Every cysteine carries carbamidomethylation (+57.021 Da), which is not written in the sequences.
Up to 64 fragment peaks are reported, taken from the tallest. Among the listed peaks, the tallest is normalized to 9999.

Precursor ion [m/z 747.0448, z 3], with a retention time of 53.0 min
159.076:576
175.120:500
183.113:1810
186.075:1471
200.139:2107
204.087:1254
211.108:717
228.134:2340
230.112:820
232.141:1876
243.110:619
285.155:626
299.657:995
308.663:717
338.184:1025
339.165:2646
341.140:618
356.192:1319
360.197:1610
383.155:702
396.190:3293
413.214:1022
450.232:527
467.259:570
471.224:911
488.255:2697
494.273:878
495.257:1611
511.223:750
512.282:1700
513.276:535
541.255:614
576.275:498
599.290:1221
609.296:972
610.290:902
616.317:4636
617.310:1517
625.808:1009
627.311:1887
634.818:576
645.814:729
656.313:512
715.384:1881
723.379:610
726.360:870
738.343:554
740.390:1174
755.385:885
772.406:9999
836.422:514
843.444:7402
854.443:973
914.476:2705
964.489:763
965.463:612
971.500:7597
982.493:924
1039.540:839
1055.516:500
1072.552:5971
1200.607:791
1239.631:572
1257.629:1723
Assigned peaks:
- 175.120: y(1)
- 232.141: y(2)
- 360.197: y(3)
- 488.255: y(4)
- 616.317: y(5)
- 308.663: y(5)^2
- 715.384: y(6)
- 772.406: y(7)
- 843.444: y(8)
- 914.476: y(9)
- 971.500: y(10)
- 1072.552: y(11)
- 1200.607: y(12)
- 1257.629: y(13)
- 228.134: b(2)
- 356.192: b(3)
- 413.214: b(4)
- 512.282: b(5)
- 627.311: b(6)
- 740.390: b(7)
- 854.443: b(8)
- 982.493: b(9)
- 599.290: y(5)-17
- 755.385: y(7)-17
- 1055.516: y(11)-17
- 1239.631: y(13)-18
- 211.108: b(2)-17
- 338.184: b(3)-18
- 339.165: b(3)-17
- 396.190: b(4)-17
- 494.273: b(5)-18
- 495.257: b(5)-17
- 609.296: b(6)-18
- 610.290: b(6)-17
- 836.422: b(8)-18
- 964.489: b(9)-18
- 965.463: b(9)-17
- 200.139: a(2)
- 159.076: internal-TG
- 230.112: internal-QT
- 243.110: internal-NQ
- 285.155: internal-VQG
Top candidate: QVQGVDLNQGQTGAAGVQQQGR
Certainty: high, 99%
PTMs: none | Mass error: +1.1 ppm | Explained intensity: 82% | Bonds covered: 20 of 21 | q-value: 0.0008 | Protein: Chitin-binding type-2 domain-containing protein (RvY_13323-1, A0A1D1VRI6) | Residues: 244-265 | Taxon: Ramazzottius varieornatus | Stretches of unproven order: Q1-V2

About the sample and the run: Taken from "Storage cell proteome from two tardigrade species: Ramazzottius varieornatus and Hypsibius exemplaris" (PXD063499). The study's record names Ramazzottius varieornatus and Hypsibius exemplaris. Experimental condition: material: storage cells; treatment: starved 48 h. Proteolysis: trypsin. Fragmentation was carried out by HCD, with Orbitrap Exploris 480 as the instrument.